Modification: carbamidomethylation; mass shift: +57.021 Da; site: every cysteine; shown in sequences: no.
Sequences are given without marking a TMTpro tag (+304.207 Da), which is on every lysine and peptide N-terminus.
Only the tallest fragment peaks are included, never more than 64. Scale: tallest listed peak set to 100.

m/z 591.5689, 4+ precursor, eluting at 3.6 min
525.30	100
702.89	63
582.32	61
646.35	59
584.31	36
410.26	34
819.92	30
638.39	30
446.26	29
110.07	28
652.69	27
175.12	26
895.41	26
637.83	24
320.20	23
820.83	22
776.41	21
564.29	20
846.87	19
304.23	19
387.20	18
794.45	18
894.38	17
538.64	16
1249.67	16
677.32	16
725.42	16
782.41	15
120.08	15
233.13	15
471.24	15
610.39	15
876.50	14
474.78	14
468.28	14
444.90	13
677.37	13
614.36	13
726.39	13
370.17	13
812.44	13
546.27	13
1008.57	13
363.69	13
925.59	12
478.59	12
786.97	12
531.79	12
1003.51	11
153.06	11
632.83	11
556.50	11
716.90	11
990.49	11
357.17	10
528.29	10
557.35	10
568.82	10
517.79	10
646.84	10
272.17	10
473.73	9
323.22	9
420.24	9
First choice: YGISSM[+15.9949]IQSQEKPDR - confident, 99%
Modifications: oxidation on M6; Formula: C89[13C]14H169N23[15N]4O33S; Theoretical neutral mass: 2362.2448 Da; Share of listed intensity explained: 46%; Bond coverage: 12 of 14; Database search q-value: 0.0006; Species: Homo sapiens; Observed mass: 2362.246 Da; Order taken from the database: S9-Q10, P13-D14
Fragment annotation: y1 at 175.12, y3-NH3 at 370.17, y3 at 387.20, y4 2+ at 410.26, b1 at 468.28, y5 2+ at 474.78, b2 at 525.30, y7 2+ at 582.32, a3 at 610.39, y8-NH3 2+ at 637.83, b3 at 638.39, y8 2+ at 646.35, y9 2+ at 702.89, b4 at 725.42, y10 2+ at 776.41, b5-H2O at 794.45, b5 at 812.44, y11 2+ at 819.92, b7-CH4SO at 1008.57

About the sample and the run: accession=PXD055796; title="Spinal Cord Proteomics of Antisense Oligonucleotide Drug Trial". This one is from Homo sapiens. Recorded for this sample: run type: fraction series; material: spinal cord tissue; extract: high-pH reversed-phase peptide fraction; fraction: 05. Proteolytic enzyme: trypsin. Note that the data were acquired on Orbitrap Astral with HCD fragmentation.